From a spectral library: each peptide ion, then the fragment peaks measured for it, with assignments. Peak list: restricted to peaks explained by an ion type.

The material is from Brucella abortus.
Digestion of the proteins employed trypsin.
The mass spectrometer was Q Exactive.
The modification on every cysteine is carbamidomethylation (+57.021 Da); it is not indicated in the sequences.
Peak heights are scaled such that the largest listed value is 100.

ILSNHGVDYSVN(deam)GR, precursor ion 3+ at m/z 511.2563
136.076 16 Y immonium
175.116 41 y1
199.181 42 a2
232.141 85 y2
347.168 20 y3
396.166 5 internal SNHG
446.233 15 y4
533.269 36 y5
552.758 22 y10^2+
553.258 27 y10^2+ 13C
609.781 5 y11^2+
644.785 8 y12-NH3^2+
653.290 6 y12^2+
696.333 29 y6
701.323 5 y13-NH3^2+
709.840 7 y13^2+
836.422 100 b8
910.423 15 y8
967.456 59 y9
Assignment confidence: secure, 99%

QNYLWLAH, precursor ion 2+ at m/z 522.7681
136.076 55 Y immonium
156.077 100 y1
159.092 16 W immonium
185.128 2 internal LA
225.100 13 b2-H2O
226.083 13 b2-NH3
227.114 57 y2
243.110 9 b2
340.198 22 y3
371.207 2 internal WLA
388.161 9 b3-H2O
389.146 17 b3-NH3
391.195 3 internal NYL
406.172 5 b3
413.254 5 internal LWL
463.236 6 internal YLW
501.248 10 b4-H2O
513.761 5 parent-H2O^2+
514.256 2 parent-NH3^2+
526.278 26 y4
576.320 2 internal YLWL
639.361 6 y5
687.324 9 b5-H2O
800.408 10 b6-H2O
802.419 2 y6
871.440 2 b7-H2O
Assignment confidence: secure, 99%